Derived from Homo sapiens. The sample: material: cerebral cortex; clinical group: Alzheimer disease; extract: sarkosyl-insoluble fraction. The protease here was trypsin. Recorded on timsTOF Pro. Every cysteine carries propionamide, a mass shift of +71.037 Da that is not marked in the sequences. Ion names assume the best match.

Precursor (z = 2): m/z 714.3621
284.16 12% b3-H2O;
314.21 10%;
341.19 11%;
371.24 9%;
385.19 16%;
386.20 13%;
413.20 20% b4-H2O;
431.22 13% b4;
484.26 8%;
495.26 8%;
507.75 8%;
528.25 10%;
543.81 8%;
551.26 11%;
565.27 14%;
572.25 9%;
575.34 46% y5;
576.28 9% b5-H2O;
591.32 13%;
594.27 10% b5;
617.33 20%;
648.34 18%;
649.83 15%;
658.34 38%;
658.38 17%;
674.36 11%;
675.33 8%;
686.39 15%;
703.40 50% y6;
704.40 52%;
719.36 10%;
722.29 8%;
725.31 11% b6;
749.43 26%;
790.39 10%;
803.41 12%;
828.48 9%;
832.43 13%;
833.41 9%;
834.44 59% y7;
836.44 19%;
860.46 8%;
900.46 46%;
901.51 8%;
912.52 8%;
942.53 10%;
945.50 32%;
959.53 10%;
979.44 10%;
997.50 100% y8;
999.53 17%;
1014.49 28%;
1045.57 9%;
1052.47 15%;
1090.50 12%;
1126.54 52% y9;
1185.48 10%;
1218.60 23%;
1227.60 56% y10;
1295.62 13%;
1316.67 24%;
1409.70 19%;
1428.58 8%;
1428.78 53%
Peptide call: SLTEYMQSVELK
Confidence in the match: 99%
Mods: none
Intensity explained: 35%
Bonds covered: 6 of 11
From protein: Kinesin heavy chain isoform 5A (KIF5A, Q12840)
Species: Homo sapiens
Precursor neutral mass: 1426.710 Da
Residues the ladder does not order: S1-L2, S8-K12